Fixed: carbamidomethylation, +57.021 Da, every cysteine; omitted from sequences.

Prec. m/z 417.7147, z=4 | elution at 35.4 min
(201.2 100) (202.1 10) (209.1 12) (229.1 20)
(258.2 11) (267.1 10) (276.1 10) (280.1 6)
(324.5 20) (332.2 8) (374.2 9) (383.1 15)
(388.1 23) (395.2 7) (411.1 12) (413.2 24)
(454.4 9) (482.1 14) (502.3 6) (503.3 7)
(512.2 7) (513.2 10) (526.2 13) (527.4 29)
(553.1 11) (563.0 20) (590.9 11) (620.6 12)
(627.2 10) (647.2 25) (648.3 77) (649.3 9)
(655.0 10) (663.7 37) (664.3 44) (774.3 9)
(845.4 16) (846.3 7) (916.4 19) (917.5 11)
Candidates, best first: {"IDLSDAHAAFTIHEK": "99%"}
Modified residues: none | Molecular formula: C74H114N20O24 | From protein: Uncharacterized oxidoreductase YjdA (yjdA, O31642) | Position in protein: 66-80 | Protein's organism: Bacillus subtilis | Observed mass: 1666.830 Da | Order not fixed by the main ion series: I1-D2, D5-A6, E14-K15
Fragment assignments: 201.2 = a2 | 663.7 = y12++ | 527.4 = y9++ | 413.2 = y3 | 563.0 = y10++ or b11-H2O++ | 229.1 = b2 | 916.4 = y8 | 845.4 = y7 | 526.2 = y4 | 411.1 = b4-H2O | 620.6 = y11++ | 917.5 = y8 13C | 258.2 = y2-H2O | 276.1 = y2 | 627.2 = y5 | 774.3 = y6 | 512.2 = b10-H2O++ | 846.3 = y7 13C | 395.2 = y3-H2O

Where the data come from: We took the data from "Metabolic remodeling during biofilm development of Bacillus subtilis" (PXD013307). The sample analysed here came from Bacillus subtilis subsp. subtilis NCIB 3610 = ATCC 6051 = DSM 10. Sample conditions: strain: NCIB 3610; material: pellicle biofilm cells; time: 28 h. Proteins were subjected to digestion with trypsin. Spectra were acquired by HCD fragmentation. Low-resolution MS/MS; allow 0.5 m/z on fragment masses.